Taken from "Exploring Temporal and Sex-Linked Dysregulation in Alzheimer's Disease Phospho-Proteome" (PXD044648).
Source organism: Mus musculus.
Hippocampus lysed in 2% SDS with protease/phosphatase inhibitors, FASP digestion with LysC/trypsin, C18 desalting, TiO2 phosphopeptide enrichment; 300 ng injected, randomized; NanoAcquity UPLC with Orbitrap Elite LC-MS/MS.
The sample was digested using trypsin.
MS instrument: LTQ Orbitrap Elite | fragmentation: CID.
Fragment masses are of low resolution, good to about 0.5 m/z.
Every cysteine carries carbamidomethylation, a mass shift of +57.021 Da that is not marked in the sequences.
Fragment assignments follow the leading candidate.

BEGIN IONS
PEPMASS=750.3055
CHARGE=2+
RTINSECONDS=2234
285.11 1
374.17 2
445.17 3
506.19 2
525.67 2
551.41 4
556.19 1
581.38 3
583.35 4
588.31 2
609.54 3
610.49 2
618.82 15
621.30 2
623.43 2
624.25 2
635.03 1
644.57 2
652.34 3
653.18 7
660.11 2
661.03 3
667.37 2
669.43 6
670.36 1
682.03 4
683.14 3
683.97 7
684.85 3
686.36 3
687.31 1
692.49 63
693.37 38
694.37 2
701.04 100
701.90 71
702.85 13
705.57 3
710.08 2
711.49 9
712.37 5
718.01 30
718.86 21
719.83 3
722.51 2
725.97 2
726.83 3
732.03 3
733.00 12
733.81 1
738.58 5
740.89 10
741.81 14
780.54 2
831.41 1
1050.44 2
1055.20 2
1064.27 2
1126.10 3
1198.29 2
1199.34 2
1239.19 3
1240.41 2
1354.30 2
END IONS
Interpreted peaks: {"445.17": "y4", "682.03": "y11^2", "711.49": "b5", "1055.20": "b8 +SQE", "701.04": "precursor-98^2", "740.89": "precursor-18^2", "712.37": "b5 13C"}
Proposed peptide: HM[+15.9949]QMS[+79.9663]SQEALNK
Confidence in the match: 0.65
Other contenders: HMQM[+15.9949]S[+79.9663]SQEALNK, probability 0.20; HM[+15.9949]QMSS[+79.9663]QEALNK, probability 0.15
The peaks do not settle the modification site.
Source protein: Voltage-dependent R-type calcium channel subunit alpha-1E (Cacna1e, Q61290)
Measured neutral mass: 1498.596 Da